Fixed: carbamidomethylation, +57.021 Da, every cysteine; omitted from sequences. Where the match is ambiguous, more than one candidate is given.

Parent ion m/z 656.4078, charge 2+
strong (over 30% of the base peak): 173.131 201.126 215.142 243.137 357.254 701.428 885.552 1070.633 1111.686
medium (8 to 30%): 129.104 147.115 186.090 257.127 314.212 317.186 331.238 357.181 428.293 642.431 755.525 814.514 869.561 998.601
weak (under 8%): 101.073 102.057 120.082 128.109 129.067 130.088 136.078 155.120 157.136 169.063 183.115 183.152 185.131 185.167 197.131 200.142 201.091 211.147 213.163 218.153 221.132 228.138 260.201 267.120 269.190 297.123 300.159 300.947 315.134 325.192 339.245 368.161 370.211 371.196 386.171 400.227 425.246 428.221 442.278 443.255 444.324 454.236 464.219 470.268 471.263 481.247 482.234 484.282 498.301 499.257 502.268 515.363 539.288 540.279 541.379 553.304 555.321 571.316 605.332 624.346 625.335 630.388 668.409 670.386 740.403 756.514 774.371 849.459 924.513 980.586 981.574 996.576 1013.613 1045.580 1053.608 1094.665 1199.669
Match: TVLENITLAPIK
Confidence in the match: 0.99
Elemental formula: C60H106N14O18 | Theoretical neutral mass: 1310.7810 Da | Intensity explained: 53% | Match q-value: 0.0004 | Precursor neutral mass: 1310.801 Da
Ions assigned:
147.115  y1
260.201  y2
357.254  y3
428.293  y4
541.379  y5
642.431  y6
869.561  y8
998.601  y9
1111.686  y10
201.126  b2
314.212  b3
443.255  b4
670.386  b6
129.104  y1-H2O
130.088  y1-NH3
339.245  y3-H2O
980.586  y9-H2O
981.574  y9-NH3
1094.665  y10-NH3
183.115  b2-H2O
425.246  b4-H2O
539.288  b5-H2O
540.279  b5-NH3
173.131  a2
157.136  internal-LA-CO
183.152  internal-PI-CO
185.131  internal-LA
185.167  internal-VL-CO
197.131  internal-IT-H2O
200.142  internal-NI-CO
211.147  internal-PI
213.163  internal-VL
215.142  internal-IT
228.138  internal-NI
357.181  internal-LEN
470.268  internal-LENI
102.057  imm. E
Probably mixed in: LEGQAIADAILAK, 2+, precursor 656.89. Ions: y2 218.153, b2 243.137, b3 300.159, y3 331.238, b4 428.221, y4 444.324, b5 499.257, y5 515.363, y6 630.388, y7 701.428, y8 814.514, y9 885.552, y10 1013.613, y11 1070.633

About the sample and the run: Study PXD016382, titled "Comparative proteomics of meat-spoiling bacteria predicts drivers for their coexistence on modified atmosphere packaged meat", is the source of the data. Sample conditions: material: bacterial cells; medium: meat simulation medium; time: exponential growth phase. Digestion enzyme: trypsin. Instrument: Q Exactive HF-X, HCD.